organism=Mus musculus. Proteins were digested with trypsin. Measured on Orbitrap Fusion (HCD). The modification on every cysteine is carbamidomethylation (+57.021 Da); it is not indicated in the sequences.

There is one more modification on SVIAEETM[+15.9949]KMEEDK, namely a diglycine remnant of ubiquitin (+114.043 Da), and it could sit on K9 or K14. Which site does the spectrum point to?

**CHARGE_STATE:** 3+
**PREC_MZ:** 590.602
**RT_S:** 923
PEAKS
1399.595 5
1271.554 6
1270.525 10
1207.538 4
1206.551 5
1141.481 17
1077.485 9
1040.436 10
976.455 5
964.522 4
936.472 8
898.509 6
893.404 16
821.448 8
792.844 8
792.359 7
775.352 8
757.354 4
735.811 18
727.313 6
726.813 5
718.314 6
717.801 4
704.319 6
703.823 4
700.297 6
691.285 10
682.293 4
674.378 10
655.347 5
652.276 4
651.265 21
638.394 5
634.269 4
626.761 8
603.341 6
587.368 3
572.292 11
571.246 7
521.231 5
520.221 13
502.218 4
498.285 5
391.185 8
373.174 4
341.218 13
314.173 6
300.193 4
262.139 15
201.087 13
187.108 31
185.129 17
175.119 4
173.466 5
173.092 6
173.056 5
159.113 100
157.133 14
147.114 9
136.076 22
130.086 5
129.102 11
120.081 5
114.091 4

The peptide is SVIAEETM[+15.9949]K[+114.0429]MEEDK; the site is K9. With the modification on K9 there is a fit to y2 at 262.139, y4 at 520.221 and y5 at 651.265; with it on K14 there is not.

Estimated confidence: 0.99
Ion assignments:
147.114 → y1
262.139 → y2
391.185 → y3
520.221 → y4
651.265 → y5
893.404 → y6
1040.436 → y7
1141.481 → y8
571.246 → y8^2
1270.525 → y9
1399.595 → y10
700.297 → y10^2
735.811 → y11^2
792.359 → y12^2
187.108 → b2
300.193 → b3
129.102 → y1-18
130.086 → y1-17
373.174 → y3-18
502.218 → y4-18
1077.485 → y8-64
626.761 → y9-18^2
691.285 → y10-18^2
726.813 → y11-18^2
159.113 → a2
157.133 → int. IA-28
173.092 → int. AE-28
185.129 → int. IA
201.087 → int. AE
314.173 → int. IAE
727.313 → y11-18^2 isotope